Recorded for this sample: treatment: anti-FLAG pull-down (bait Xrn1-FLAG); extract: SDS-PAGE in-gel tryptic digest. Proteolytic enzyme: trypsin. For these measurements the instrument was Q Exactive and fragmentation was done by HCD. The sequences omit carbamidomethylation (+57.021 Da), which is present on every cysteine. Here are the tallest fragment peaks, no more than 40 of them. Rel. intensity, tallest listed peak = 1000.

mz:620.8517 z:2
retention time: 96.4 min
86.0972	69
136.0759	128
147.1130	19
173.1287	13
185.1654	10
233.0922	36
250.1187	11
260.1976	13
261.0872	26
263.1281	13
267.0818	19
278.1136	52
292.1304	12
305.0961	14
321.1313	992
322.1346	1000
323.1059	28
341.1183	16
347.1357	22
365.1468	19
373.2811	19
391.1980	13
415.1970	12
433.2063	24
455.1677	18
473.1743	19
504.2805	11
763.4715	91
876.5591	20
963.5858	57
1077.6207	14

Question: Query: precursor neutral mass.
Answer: The value is 1239.689 Da, the product of (m/z − 1.00728) and 2.

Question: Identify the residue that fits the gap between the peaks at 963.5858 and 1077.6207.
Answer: A residue mass of 114.0429, that of asparagine (N), matches the observed gap of 114.0349.

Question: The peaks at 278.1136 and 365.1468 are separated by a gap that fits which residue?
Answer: Delta = 87.0332; match: serine (S) (residue mass 87.0320).

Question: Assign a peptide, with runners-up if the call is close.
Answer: YNSIYQVLIK, 99%

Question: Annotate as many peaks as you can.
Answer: L/I immonium = 86.0972, Y immonium = 136.0759, y1 = 147.1130, a2 = 250.1187, y2 = 260.1976, b2-NH3 = 261.0872, b2 = 278.1136, b3-H2O = 347.1357, b3 = 365.1468, y3 = 373.2811, y6 = 763.4715, y7 = 876.5591, y8 = 963.5858, y9 = 1077.6207

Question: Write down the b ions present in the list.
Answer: b2 and b3.

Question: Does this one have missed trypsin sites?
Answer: Zero.

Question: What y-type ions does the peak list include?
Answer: y1, y2, y3, y6, y7, y8 and y9.

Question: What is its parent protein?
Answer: Nucleolar pre-ribosomal-associated protein 1 (URB1, P34241), residues 1518 to 1527.